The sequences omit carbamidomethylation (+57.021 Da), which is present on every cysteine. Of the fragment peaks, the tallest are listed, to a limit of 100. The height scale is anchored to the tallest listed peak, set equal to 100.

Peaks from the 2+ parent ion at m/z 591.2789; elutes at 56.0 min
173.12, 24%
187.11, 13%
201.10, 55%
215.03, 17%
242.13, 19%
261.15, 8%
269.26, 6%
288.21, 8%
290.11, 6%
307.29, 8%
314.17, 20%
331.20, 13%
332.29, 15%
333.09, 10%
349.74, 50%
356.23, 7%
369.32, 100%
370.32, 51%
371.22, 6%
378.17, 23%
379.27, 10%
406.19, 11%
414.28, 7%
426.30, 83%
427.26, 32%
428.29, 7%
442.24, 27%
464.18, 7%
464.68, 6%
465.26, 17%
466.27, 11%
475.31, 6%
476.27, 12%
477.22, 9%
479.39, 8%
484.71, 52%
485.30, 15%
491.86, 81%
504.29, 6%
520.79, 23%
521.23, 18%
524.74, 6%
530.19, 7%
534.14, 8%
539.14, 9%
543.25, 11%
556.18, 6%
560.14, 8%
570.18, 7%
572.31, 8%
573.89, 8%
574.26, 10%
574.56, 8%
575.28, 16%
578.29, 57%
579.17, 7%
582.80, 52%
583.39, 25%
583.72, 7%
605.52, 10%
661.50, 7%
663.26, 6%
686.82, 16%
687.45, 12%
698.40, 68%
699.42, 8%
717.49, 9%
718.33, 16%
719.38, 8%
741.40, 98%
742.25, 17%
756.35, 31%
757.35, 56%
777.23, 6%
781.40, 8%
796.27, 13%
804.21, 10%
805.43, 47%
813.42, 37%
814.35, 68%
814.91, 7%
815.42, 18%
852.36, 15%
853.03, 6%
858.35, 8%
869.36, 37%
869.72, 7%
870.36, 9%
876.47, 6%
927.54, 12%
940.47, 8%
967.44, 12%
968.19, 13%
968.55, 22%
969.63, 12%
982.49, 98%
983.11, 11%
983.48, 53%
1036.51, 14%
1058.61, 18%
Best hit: DVYSGAYGPPR
How sure: very strong
Formula: C53H76N14O17 | Calculated mass: 1180.5513 Da | Mass error: -6.8 ppm | Share of listed intensity explained: 19% | Bonds covered: 5 of 10 | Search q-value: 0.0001 | Protein match: pyruvate dehydrogenase (acetyl-transferring) (AB1Y20_009857, A0AB34K396) | Taxon: Prymnesium parvum | Residues whose order the peaks leave open: D1-V2, G5-Y7, P9-R11
Interpreted peaks:
369.32 → y(3)
426.30 → y(4)
813.42 → b(8)
427.26 → y(4) iso1
756.35 → b(7)
378.17 → b(3)
465.26 → b(4)
215.03 → b(2)
575.28 → b(6)-18
187.11 → a(2)
967.44 → y(9)
717.49 → y(7)
572.31 → y(5)-17
504.29 → b(5)-18

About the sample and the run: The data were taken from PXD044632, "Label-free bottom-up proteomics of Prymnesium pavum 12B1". The sample originates from Prymnesium parvum. Sample conditions: strain: 12B1; material: lyophilized cell pellet; extract: tryptic peptides (urea/SDS lysate). The digestion used trypsin. Note that the data were acquired on Orbitrap Fusion with CID fragmentation. Fragment m/z values are accurate only to about 0.5.